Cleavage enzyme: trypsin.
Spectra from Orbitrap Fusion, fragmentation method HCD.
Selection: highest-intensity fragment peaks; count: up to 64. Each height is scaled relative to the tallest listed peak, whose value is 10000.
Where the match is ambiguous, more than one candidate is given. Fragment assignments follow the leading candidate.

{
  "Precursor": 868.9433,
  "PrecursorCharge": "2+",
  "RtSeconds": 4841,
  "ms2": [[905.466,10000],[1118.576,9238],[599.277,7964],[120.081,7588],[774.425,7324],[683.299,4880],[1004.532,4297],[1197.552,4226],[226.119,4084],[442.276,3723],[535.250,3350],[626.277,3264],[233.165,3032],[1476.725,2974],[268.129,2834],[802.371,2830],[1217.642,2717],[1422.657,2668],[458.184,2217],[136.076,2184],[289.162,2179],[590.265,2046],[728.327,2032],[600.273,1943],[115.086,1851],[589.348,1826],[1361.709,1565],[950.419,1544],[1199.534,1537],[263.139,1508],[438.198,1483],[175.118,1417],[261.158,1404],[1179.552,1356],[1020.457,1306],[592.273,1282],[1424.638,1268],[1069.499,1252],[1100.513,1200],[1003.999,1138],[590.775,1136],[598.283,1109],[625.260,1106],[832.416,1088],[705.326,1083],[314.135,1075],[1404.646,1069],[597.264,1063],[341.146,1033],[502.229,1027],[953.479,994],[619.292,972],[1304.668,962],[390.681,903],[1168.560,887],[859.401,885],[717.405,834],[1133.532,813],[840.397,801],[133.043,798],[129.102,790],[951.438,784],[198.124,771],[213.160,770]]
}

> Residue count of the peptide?
Residues: 16.

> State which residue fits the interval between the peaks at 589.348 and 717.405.
Observed difference: 128.057. Matching residue: glutamine (Q). Residue mass: 128.059.

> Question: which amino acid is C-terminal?
Residue: arginine (R).

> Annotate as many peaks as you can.
120.081 (F immonium); 175.118 (y1); 233.165 (a2); 261.158 (b2); 442.276 (y4); 502.229 (b5-H2O); 589.348 (y5); 717.405 (y6); 774.425 (y7); 832.416 (b8); 905.466 (y8); 1004.532 (y9); 1118.576 (y10); 1217.642 (y11); 1304.668 (y12); 1361.709 (y13); 1476.725 (y14)

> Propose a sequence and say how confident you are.
  LFDGSVNVMGQFPAVR - 99%

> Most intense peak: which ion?
The annotation at m/z 905.466 is y8, which stands for the last 8 residues (MGQFPAVR), charge 1+.

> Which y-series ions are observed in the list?
y1, y4, y5, y6, y7, y8, y9, y10, y11, y12, y13 and y14.

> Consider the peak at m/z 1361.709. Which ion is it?
The signal at m/z 1361.709 corresponds to y13, namely the last 13 residues (GSVNVMGQFPAVR), charge 1+.

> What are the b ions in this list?
b2 and b8.